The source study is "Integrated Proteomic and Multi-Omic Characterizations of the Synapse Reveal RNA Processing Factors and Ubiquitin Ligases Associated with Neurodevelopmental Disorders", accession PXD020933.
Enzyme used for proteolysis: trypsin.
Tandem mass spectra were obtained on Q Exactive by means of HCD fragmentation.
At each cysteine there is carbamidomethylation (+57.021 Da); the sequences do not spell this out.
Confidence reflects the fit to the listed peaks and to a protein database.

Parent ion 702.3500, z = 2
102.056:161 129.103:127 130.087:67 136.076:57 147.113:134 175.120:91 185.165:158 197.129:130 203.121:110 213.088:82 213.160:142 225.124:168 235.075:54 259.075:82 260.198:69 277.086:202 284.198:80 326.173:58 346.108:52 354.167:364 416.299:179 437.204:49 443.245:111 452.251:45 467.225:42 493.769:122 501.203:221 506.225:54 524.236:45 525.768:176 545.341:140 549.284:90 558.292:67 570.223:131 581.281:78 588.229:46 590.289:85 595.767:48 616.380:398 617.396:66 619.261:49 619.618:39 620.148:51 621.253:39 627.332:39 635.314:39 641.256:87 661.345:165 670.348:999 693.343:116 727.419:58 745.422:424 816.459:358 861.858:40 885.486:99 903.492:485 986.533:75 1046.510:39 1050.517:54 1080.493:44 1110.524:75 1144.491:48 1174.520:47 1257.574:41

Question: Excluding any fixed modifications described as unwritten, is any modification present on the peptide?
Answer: Yes. Present: cyclisation to pyroglutamate on the N-terminus and oxidation on M4.

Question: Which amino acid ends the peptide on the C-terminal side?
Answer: It is lysine (K).

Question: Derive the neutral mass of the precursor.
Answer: 1402.685 Da = 2 × (m/z − 1.00728).

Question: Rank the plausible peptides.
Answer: [-17.0265]-QLEM[+15.9949]SAEAERLK - 99%

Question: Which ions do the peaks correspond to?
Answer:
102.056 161 Imm-E
129.103 127 y1-H2O
130.087 67 y1-NH3
136.076 57 ?
147.113 134 y1
175.120 91 ?
185.165 158 ?
197.129 130 a2
203.121 110 ?
213.088 82 ?
213.160 142 ?
225.124 168 b2
235.075 54 internal-M[+15.9949]S
259.075 82 internal-EM[+15.9949]-H2O
260.198 69 y2
277.086 202 internal-EM[+15.9949]
284.198 80 ?
326.173 58 a3
346.108 52 ?
354.167 364 b3
416.299 179 y3
437.204 49 b4-CH4SO
443.245 111 y8-H2O++
452.251 45 y8++
467.225 42 ?
493.769 122 y9-CH4SO++
501.203 221 b4
506.225 54 ?
524.236 45 b5-CH4SO
525.768 176 y9++
545.341 140 y4
549.284 90 ?
558.292 67 y10-CH4SO++
570.223 131 b5-H2O
581.281 78 y10-H2O++
588.229 46 b5
590.289 85 y10++
595.767 48 ?
616.380 398 y5
617.396 66 ?
619.261 49 ?
619.618 39 ?
620.148 51 ?
621.253 39 ?
627.332 39 ?
635.314 39 ?
641.256 87 b6-H2O
661.345 165 ?
670.348 999 precursor-CH4SO++
693.343 116 precursor-H2O++
727.419 58 y6-H2O
745.422 424 y6
816.459 358 y7
861.858 40 ?
885.486 99 y8-H2O
903.492 485 y8
986.533 75 y9-CH4SO
1046.510 39 ?
1050.517 54 ?
1080.493 44 b10-CH4SO
1110.524 75 ?
1144.491 48 b10
1174.520 47 ?
1257.574 41 b11

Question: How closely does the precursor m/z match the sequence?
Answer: Theory gives m/z 702.3454; the error is then +6.6 ppm.

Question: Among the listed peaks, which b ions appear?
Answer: b2, b3, b4, b5, b10 and b11.

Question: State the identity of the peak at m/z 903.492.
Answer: m/z 903.492 is labelled y8, which refers to the last 8 residues (SAEAERLK), charge 1+.

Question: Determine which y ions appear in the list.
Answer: y1, y2, y3, y4, y5, y6, y7, y8, y9 and y10.